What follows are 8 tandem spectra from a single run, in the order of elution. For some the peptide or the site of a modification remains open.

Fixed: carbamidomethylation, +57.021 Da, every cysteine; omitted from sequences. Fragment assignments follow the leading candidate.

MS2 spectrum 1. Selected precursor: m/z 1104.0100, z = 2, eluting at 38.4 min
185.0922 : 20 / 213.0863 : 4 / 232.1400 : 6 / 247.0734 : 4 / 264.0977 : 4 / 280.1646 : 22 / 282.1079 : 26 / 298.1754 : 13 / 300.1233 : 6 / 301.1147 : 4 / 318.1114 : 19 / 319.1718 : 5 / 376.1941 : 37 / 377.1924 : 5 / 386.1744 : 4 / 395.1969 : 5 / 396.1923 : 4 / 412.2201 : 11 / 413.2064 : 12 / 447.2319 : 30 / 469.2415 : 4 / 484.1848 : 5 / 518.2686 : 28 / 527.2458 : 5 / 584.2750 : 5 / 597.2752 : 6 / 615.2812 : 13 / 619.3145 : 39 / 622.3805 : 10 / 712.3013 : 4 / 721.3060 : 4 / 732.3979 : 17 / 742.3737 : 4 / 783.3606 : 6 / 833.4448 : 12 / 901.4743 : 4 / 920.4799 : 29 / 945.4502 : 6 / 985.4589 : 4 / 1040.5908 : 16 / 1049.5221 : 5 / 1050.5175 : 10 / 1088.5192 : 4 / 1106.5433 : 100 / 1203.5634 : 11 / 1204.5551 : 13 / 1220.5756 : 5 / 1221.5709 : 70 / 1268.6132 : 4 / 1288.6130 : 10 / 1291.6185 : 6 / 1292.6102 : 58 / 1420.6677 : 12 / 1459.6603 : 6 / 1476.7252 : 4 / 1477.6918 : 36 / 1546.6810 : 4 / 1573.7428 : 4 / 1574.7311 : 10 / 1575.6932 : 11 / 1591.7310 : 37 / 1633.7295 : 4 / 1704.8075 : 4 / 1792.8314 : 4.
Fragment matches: internal-PS (185.0922), internal-DP (213.0863), y2 (232.1400), internal-MD (247.0734), internal-PSL-H2O (280.1646), internal-PSL (298.1754), b3 (318.1114), y3 (319.1718), y4 (376.1941), internal-PSLN (412.2201), internal-DPSL (413.2064), y5 (447.2319), internal-PSLNG (469.2415), b5-H2O (484.1848), y6 (518.2686), b6-H2O (597.2752), b6 (615.2812), y7 (619.3145), b7-NH3 (712.3013), y8 (732.3979), y9 (833.4448), y10 (920.4799), y11 (1049.5221), y11 iso1 (1050.5175), y12 (1106.5433), y13-H2O (1203.5634), y13-NH3 (1204.5551), y13 (1221.5709), y14 (1292.6102), y15 (1420.6677), y16 (1477.6918), y17 (1591.7310), y18 (1704.8075)
Candidate: AMDPSLNGQAN(deam)GESTLTAAGSGR selected as M+1, good, 90%
Monoisotopic mass: 2204.9968 Da
Bonds covered: 18 of 22
Source protein: EF-hand domain-containing protein (LMXM_11_0810, E9ANM5)
Residues: 207-229
Observed mass: 2206.005 Da (M+1 peak)

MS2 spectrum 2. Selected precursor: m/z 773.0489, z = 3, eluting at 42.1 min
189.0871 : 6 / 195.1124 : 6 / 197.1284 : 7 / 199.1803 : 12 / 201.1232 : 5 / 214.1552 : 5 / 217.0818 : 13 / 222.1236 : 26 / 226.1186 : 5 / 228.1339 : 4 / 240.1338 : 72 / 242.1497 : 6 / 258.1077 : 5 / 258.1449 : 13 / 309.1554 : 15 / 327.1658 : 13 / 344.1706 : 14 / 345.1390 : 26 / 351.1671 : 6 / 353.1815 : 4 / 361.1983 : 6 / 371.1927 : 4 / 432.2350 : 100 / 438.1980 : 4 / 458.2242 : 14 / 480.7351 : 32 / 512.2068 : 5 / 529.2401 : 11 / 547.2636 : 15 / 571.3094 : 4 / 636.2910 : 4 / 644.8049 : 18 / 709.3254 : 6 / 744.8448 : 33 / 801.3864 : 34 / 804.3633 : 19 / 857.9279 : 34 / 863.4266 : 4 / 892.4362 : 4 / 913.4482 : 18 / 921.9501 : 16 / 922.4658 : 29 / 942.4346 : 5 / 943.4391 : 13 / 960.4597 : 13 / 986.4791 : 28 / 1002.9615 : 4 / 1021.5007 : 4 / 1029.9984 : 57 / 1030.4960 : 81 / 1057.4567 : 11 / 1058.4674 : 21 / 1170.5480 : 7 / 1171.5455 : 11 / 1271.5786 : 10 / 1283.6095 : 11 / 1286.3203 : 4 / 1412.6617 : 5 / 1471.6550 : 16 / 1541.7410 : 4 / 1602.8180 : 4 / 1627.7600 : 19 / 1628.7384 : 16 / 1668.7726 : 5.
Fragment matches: internal-SE-CO (189.0871), internal-QL-CO (214.1552), internal-SE (217.0818), b2-H2O (240.1338), internal-QL (242.1497), internal-EQ (258.1077), b2 (258.1449), b3-H2O (327.1658), y2-NH3 (344.1706), internal-SEQ (345.1390), internal-EQL-H2O (353.1815), y2 (361.1983), internal-EQL (371.1927), y3 (432.2350), internal-SEQL (458.2242), y7++ (480.7351), y8-H2O++ (529.2401), y4 (547.2636), y10-NH3++ (636.2910), y10++ (644.8049), y11++ (709.3254), y12++ (744.8448), y13++ (801.3864), y6 (804.3633), y14++ (857.9279), y15-NH3++ (913.4482), y15++ (921.9501), y7-NH3 (943.4391), y7 (960.4597), y16++ (986.4791), y17++ (1029.9984), y17++ iso1 (1030.4960), y8-NH3 (1058.4674), y10-NH3 (1271.5786), y12-NH3 (1471.6550)
Candidate: EKSEQLIAENVDRQEDAWR selected as M+1, firm, 99%
Monoisotopic mass: 2315.1142 Da
Bonds covered: 13 of 18
Source protein: Paraflagellar rod protein 2C (LMXM_16_1430, E9AQV6)
Residues: 392-410
Observed mass: 2316.125 Da (M+1 peak)

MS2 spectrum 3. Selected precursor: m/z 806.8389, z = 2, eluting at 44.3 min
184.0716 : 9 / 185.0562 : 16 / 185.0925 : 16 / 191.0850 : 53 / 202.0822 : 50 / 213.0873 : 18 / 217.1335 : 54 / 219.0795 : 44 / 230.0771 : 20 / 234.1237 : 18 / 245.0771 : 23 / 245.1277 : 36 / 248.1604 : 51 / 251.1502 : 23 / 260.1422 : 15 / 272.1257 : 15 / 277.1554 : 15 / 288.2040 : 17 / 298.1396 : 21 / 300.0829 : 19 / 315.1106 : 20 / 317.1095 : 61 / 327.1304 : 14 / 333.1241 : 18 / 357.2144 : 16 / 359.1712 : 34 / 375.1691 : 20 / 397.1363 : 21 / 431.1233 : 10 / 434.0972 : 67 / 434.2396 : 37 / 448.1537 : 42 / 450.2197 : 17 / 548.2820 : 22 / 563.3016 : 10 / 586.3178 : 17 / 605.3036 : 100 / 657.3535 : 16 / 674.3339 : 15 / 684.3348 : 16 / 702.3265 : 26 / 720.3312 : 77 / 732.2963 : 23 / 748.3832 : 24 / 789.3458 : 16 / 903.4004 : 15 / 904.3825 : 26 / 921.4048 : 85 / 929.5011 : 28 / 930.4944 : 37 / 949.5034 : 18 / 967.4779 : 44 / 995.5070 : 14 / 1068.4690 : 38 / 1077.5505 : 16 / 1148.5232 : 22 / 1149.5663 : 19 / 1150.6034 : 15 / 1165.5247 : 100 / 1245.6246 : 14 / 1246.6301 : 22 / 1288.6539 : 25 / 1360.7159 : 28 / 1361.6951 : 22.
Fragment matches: internal-SN-H2O (184.0716), internal-DP-CO (185.0925), a2 (191.0850), internal-SN (202.0822), internal-DP (213.0873), internal-PF-CO (217.1335), b2 (219.0795), internal-ND (230.0771), internal-PF (245.1277), y2 (248.1604), b3-H2O (315.1106), internal-SND (317.1095), internal-NDP (327.1304), b3 (333.1241), internal-PFN (359.1712), b4-NH3 (431.1233), y3 (434.2396), b4 (448.1537), y4 (548.2820), y5 (605.3036), y6-H2O (702.3265), y6 (720.3312), y7-H2O (789.3458), y8-H2O (903.4004), y8-NH3 (904.3825), y8 (921.4048), y9 (1068.4690), y10 (1165.5247)
Candidate: MSNDPFNSN(deam)GNWTK, firm, 98%
Monoisotopic mass: 1611.6624 Da
Bonds covered: 10 of 13
Source protein: Putative 60S ribosomal protein L28 (LMXM_11_1130, E8NHE3)
Residues: 27-40
Observed mass: 1611.663 Da

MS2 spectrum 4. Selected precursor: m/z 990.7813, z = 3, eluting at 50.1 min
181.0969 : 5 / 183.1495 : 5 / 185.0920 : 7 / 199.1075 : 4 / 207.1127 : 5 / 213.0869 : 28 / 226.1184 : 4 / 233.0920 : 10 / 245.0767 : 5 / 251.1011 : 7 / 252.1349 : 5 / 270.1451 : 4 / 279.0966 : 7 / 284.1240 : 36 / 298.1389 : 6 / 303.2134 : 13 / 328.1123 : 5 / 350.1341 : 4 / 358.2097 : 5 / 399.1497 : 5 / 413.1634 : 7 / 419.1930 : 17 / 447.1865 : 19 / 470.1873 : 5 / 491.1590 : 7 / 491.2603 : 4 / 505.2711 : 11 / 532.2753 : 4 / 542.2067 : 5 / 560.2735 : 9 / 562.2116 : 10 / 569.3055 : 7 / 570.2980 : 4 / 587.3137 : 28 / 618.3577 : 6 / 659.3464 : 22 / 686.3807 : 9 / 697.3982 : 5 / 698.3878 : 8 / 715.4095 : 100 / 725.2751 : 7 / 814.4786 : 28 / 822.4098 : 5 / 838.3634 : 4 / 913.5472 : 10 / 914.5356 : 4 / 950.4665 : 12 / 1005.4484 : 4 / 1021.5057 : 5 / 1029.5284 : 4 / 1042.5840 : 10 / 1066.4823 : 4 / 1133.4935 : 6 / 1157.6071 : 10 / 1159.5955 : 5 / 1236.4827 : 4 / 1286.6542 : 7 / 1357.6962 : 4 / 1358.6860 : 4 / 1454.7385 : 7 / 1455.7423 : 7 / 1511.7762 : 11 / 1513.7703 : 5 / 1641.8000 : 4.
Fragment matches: no assignments
Candidate: unknown
Observed mass: 2969.322 Da

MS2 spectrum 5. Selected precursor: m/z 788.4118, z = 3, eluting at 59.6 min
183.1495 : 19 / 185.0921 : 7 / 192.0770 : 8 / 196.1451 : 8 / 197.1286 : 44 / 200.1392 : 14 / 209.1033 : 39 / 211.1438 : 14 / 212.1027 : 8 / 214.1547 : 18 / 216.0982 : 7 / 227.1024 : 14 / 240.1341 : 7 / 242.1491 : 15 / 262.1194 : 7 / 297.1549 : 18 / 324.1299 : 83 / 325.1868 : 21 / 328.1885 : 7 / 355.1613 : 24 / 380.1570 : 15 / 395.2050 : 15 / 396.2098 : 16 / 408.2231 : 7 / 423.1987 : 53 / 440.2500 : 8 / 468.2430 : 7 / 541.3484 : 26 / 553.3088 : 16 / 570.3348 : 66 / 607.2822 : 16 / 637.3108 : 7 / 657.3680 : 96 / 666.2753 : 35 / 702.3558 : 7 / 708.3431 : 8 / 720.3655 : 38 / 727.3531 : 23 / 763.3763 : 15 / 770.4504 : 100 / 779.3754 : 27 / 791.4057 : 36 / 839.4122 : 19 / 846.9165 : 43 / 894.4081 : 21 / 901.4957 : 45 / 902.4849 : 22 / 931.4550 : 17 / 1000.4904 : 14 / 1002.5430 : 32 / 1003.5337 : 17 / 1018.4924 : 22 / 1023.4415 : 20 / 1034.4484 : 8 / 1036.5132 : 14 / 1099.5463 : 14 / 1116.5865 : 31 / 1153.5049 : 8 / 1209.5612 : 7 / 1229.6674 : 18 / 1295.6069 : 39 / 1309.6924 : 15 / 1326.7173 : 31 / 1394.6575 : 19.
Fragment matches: internal-PL-CO (183.1495), internal-PS (185.0921), internal-VP (197.1286), b2 (209.1033), internal-PL (211.1438), b4++ (212.1027), internal-NT (216.0982), internal-PAQ (297.1549), b3 (324.1299), internal-PLN (325.1868), a4 (395.2050), b8++ (396.2098), b4 (423.1987), internal-PSIAA (440.2500), y5-NH3 (553.3088), y5 (570.3348), b6 (607.2822), y6 (657.3680), b7-H2O (702.3558), b7 (720.3655), y7 (770.4504), b8 (791.4057), y8 (901.4957), b10-H2O (931.4550), y9 (1002.5430), b11-H2O (1018.4924), b11 (1036.5132), y10-NH3 (1099.5463), y10 (1116.5865), y11 (1229.6674), y12-NH3 (1309.6924), y12 (1326.7173)
Candidate: AHDVPSIAASSPLNTMLSPAQVR selected as M+1, firm, 99%
Monoisotopic mass: 2361.2111 Da
Bonds covered: 14 of 22
Source protein: DM10 domain-containing protein (LMXM_27_0870, E9AYY9)
Residues: 220-242
Observed mass: 2362.214 Da (M+1 peak)

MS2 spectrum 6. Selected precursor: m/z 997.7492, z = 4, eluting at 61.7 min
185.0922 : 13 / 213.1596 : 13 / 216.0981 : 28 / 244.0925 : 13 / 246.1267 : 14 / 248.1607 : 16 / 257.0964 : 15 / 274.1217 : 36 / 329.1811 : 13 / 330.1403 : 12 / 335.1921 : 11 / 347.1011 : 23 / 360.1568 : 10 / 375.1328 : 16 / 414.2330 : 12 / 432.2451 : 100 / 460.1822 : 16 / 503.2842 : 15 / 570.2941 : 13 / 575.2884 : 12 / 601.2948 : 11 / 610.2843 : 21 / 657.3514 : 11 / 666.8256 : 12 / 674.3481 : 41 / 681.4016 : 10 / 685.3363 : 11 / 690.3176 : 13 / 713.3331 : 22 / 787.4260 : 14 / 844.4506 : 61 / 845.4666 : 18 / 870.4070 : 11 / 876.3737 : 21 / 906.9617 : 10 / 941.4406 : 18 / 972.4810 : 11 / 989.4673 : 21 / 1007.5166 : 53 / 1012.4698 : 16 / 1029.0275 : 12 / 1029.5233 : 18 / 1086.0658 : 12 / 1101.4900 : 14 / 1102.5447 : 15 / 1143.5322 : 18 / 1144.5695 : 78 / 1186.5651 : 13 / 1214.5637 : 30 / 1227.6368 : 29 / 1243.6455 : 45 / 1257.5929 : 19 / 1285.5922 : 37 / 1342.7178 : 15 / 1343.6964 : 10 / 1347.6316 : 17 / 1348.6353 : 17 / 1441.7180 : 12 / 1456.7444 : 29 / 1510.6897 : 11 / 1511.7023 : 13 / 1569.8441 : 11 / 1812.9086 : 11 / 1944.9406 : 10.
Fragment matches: internal-PS (185.0922), internal-TN (216.0981), internal-DQ (244.0925), a2 (246.1267), y2 (248.1607), b2 (274.1217), internal-SQL (329.1811), internal-NSQ (330.1403), y3 (335.1921), internal-CGE (347.1011), internal-LMD (360.1568), internal-MDQ (375.1328), y4-H2O (414.2330), y4 (432.2451), b4 (460.1822), y5 (503.2842), y7 (674.3481), y8 (787.4260), y9 (844.4506), y17++ (906.9617), y18++ (972.4810), y10 (1007.5166), y19++ (1029.0275), y19++ iso1 (1029.5233), b10 (1143.5322), y11 (1144.5695), a11 (1186.5651), b11 (1214.5637), y12 (1243.6455), a12 (1257.5929), b12 (1285.5922), y13 (1342.7178), y14 (1456.7444), y15 (1569.8441), y17 (1812.9086)
Candidate: ICGELNNRN(deam)AAATTNSQLLMDQLNVVHYGIGNAPSTK selected as M+2, speculative, 30%; else ICGELNN(deam)RNAAATTNSQLLMDQLNVVHYGIGNAPSTK selected as M+2, speculative, 30%; else ICGELN(deam)NRNAAATTNSQLLMDQLNVVHYGIGNAPSTK selected as M+2, speculative, 30%
Source protein: Uncharacterized protein (LMXM_32_2440, E9B483)
Residues: 306-342
Observed mass: 3986.968 Da (M+2 peak)

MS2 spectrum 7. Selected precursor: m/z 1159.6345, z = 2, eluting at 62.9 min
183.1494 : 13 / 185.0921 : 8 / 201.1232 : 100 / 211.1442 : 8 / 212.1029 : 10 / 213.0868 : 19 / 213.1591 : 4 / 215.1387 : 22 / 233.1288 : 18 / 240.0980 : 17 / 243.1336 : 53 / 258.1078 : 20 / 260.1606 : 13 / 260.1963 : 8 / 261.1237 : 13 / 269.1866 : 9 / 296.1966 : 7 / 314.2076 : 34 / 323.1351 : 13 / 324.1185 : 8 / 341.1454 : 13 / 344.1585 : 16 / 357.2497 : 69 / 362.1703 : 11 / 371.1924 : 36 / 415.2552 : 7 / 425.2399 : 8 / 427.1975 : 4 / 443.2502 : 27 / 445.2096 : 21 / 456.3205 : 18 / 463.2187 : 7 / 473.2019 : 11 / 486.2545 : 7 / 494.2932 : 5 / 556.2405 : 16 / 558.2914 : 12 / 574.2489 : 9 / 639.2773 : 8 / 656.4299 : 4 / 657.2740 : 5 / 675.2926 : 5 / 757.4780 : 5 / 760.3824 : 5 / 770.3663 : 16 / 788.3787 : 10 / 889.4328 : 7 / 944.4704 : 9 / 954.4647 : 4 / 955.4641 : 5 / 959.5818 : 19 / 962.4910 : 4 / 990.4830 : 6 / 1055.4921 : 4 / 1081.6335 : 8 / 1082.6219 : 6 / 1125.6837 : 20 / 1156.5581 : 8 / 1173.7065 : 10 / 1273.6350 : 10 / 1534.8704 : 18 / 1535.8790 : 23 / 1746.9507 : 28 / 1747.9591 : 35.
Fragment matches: b2 (201.1232), y2 (260.1963), b3-H2O (296.1966), b3 (314.2076), internal-QPD (341.1454), internal-PYT-H2O (344.1585), y3 (357.2497), internal-PYT (362.1703), internal-IEQ (371.1924), a4 (415.2552), b4-H2O (425.2399), b4 (443.2502), y4 (456.3205), internal-PYTT (463.2187), internal-PDPY (473.2019), internal-PDPYT (574.2489), y6 (656.4299), y7 (757.4780), y9 (959.5818), y11 (1173.7065), y14 (1534.8704), y14 iso1 (1535.8790), y16 (1746.9507), y16 iso1 (1747.9591)
Candidate: TVIEQPDPYTTITTTTVVPLK selected as M+1, firm, 99%
Monoisotopic mass: 2316.2464 Da
Bonds covered: 12 of 20
Source protein: Flagellar radial spoke protein (LMXM_13_0430, E9AP67)
Residues: 109-129
Observed mass: 2317.254 Da (M+1 peak)

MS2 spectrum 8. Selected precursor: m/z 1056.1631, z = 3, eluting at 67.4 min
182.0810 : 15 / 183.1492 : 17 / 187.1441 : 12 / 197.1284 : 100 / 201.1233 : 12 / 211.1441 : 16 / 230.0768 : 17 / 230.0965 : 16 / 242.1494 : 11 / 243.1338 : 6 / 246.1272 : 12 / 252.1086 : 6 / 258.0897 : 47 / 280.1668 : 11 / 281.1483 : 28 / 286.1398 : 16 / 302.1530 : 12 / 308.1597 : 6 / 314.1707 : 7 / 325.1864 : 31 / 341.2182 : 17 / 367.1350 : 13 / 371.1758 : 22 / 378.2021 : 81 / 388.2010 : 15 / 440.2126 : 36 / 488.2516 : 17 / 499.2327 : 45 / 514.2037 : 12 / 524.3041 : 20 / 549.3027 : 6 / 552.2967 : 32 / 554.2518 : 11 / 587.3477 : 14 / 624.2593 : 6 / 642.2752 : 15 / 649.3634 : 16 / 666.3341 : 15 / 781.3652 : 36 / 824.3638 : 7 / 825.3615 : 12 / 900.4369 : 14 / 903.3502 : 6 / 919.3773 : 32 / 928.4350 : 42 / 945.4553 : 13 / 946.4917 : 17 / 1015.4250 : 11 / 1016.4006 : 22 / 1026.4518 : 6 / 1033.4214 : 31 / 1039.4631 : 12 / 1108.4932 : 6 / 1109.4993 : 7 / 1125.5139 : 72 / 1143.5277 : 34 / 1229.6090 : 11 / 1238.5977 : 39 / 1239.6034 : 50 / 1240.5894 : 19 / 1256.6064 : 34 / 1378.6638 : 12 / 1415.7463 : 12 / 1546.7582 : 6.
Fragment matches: y1 (182.0810), y2 (281.1483), b3 (302.1530), internal-PLN (325.1864), internal-HND (367.1350), internal-PCL (371.1758), y3 (378.2021), internal-PLND (440.2126), y4-H2O (488.2516), internal-PCLQ (499.2327), internal-HNDF (514.2037), a5 (524.3041), b5 (552.2967), b6 (666.3341), b7 (781.3652), a8 (900.4369), b8 (928.4350), b9-NH3 (1039.4631), b10-H2O (1125.5139), b10 (1143.5277), b11-H2O (1238.5977), b11-H2O iso1 (1239.6034), b11 (1256.6064)
Candidate: VAMLHNDFQSIPLNDNSYDNPCLQPVY selected as M+2, fair, 75%; else VAMLHNDFQSIPLNDNSYDN(deam)PCLQPVY selected as M+1, speculative, 5%; else anything else, speculative, 20%
The extra dalton could be deamidation or an isotope peak.
Observed mass: 3165.467 Da (M+2 peak)

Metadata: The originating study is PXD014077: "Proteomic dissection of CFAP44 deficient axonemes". The origin of the sample is Leishmania mexicana MHOM/GT/2001/U1103. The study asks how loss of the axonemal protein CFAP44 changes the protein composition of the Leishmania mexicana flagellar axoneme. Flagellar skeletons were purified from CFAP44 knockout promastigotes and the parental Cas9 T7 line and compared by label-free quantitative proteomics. Sample conditions: strain: MHOM/GT/2001/U1103 Cas9 T7; material: flagellar skeletons (axonemes) of promastigotes; genotype: parental (Cas9 T7); extract: detergent- and salt-insoluble flagellar skeleton fraction. The enzyme used for digestion was trypsin. Note that the data were acquired on Q Exactive with HCD fragmentation.